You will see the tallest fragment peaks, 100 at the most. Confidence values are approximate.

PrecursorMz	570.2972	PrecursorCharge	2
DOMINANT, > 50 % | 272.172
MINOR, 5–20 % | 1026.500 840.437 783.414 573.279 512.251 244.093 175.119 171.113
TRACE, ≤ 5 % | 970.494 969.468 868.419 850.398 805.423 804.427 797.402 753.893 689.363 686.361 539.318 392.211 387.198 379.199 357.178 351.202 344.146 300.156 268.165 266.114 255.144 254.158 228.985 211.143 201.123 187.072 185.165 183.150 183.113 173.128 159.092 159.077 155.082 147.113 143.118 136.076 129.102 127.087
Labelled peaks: 127.087 = internal GP-CO; 143.118 = a2; 155.082 = internal GP; 159.077 = internal GE-CO; 159.092 = imm W; 171.113 = b2; 175.119 = y1; 183.150 = internal PL-CO; 187.072 = internal GE; 211.143 = internal PL; 244.093 = internal GEG; 255.144 = y2-NH3; 268.165 = internal GPL; 272.172 = y2; 300.156 = b3; 357.178 = b4; 387.198 = y3; 392.211 = y6++; 512.251 = internal PLWD; 573.279 = y4; 686.361 = y5; 783.414 = y6; 840.437 = y7; 868.419 = b8; 1026.500 = y9
Candidate: LGEGPLWDPR, probability 0.99
Modified residues: none
Chemical formula: C52H78N14O15
Calculated monoisotopic mass: 1138.5771 Da
Intensity explained: 86%
Order not shown by the fragments: none

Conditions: Conditions of this sample: organism: Metallosphaera javensis; material: whole cells; treatment: none (host monoculture). The digest was prepared with trypsin. Instrument = Orbitrap Exploris 480; fragmentation = HCD.